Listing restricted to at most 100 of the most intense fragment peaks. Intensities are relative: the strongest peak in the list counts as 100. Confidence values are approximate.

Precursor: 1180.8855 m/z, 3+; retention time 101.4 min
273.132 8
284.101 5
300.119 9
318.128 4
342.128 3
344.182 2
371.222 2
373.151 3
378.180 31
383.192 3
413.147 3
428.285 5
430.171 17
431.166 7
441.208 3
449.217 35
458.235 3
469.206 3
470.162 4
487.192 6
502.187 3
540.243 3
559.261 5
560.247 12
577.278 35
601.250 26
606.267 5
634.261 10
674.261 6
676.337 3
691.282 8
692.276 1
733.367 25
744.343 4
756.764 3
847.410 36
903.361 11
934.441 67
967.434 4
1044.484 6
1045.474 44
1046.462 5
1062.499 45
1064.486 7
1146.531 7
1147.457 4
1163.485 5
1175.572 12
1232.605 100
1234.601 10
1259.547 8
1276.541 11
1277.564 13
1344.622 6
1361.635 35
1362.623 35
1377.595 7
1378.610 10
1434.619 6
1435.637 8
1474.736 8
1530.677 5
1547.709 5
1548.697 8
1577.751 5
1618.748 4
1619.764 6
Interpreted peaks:
m/z 1232.605: y12
m/z 934.441: y9
m/z 1062.499: y10
m/z 1045.474: y10-NH3
m/z 847.410: y8
m/z 577.278: y5
m/z 1361.635: y13
m/z 449.217: y4
m/z 378.180: y3
m/z 733.367: y7
m/z 430.171: b3
m/z 560.247: y5-NH3
m/z 1175.572: y11
m/z 1276.541: b11
m/z 903.361: b8
m/z 1378.610: b12 isotope
m/z 634.261: b5
m/z 300.119: int SET-H2O
m/z 691.282: b6
m/z 273.132: a2
m/z 1259.547: b11-NH3
m/z 1474.736: y14
m/z 1377.595: b12
m/z 431.166: int QAC(cam)A
m/z 1344.622: y13-NH3
m/z 674.261: b6-NH3
m/z 1044.484: y10-H2O
m/z 1619.764: b15 isotope
m/z 1434.619: b13
m/z 487.192: b4
m/z 1547.709: b14
m/z 284.101: b2-NH3
m/z 1163.485: b10
m/z 606.267: a5
m/z 1530.677: b14-NH3
m/z 1618.748: b15
m/z 470.162: b4-NH3
m/z 318.128: int SET
m/z 413.147: b3-NH3
m/z 676.337: y6
m/z 373.151: int WEG
m/z 344.182: int ETI
Putative IDs:
1. NWEGFGPDPYLTGIAMSETIEGIQSNGVQAC(cam)AK 0.99
Theoretical neutral mass: 3539.6337 Da
Precursor mass error: +0.3 ppm
Share of listed intensity explained: 80%
Bond coverage: 23 of 32
From protein: Beta-glucosidase cel3A (SMACR_05638, A0A8S8ZIP8)
Position in protein: 151-183
Neutral mass: 3539.635 Da
Order taken from the database: N1-E3, P7-D8, P9-Y10, M16-T19, C31-K33

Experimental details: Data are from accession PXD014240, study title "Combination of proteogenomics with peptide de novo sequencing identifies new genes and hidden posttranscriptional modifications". The sample is from Sordaria macrospora. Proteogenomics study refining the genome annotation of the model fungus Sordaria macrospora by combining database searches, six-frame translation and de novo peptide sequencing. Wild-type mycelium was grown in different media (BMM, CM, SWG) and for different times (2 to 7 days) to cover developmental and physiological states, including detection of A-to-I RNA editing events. Protein digestion was performed with trypsin.